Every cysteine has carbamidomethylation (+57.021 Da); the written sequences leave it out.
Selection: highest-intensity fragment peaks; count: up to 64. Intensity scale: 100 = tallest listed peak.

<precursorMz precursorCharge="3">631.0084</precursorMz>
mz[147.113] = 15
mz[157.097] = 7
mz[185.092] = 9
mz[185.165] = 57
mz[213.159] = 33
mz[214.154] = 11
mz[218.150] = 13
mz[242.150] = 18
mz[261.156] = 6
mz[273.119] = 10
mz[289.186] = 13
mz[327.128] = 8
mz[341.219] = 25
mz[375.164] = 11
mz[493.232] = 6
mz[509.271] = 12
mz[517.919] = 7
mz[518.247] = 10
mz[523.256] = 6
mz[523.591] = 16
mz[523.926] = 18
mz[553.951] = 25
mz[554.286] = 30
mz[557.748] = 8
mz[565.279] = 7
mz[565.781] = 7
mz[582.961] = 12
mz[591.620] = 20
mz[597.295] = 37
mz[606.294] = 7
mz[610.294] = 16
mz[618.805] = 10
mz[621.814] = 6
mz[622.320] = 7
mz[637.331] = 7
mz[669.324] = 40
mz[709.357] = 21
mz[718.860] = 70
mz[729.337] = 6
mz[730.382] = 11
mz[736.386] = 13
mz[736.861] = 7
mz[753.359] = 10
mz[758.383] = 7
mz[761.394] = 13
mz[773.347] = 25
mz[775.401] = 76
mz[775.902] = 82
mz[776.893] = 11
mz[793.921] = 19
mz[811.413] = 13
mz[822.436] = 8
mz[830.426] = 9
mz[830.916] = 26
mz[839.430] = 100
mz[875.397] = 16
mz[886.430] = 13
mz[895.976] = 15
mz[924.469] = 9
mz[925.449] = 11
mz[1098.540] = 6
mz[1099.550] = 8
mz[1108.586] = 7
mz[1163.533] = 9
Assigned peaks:
| m/z | ion |
|---|---|
| 147.113 | y1 |
| 218.150 | y2 |
| 289.186 | y3 |
| 509.271 | y5 |
| 637.331 | y6 |
| 618.805 | y11^2 |
| 669.324 | y12^2 |
| 718.860 | y13^2 |
| 775.401 | y14^2 |
| 839.430 | y15^2 |
| 895.976 | y16^2 |
| 213.159 | b2 |
| 341.219 | b3 |
| 610.294 | y11-NH3^2 |
| 830.426 | y15-H2O^2 |
| 830.916 | y15-NH3^2 |
| 185.165 | a2 |
| 214.154 | int. LQ-CO |
| 242.150 | int. LQ |
| 775.902 | y14^2 13C |
Peptide call: VLQIVTNRDDVQGYAAK via the M+1 peak, fairly high, 90%
Modifications: none; Elemental formula: C82H136N24O27; Theoretical neutral mass: 1889.0007 Da; Explained intensity: 55%; Organism: Homo sapiens; Neutral mass: 1890.003 Da (M+1 peak)

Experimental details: The sample derives from Homo sapiens. Experimental condition: strain: NB4; material: cells; medium: RPMI-1640; method: label-free nanoLC-MS/MS, Q Exactive, Top10 HCD. The digestion used trypsin. Dissociation method: HCD.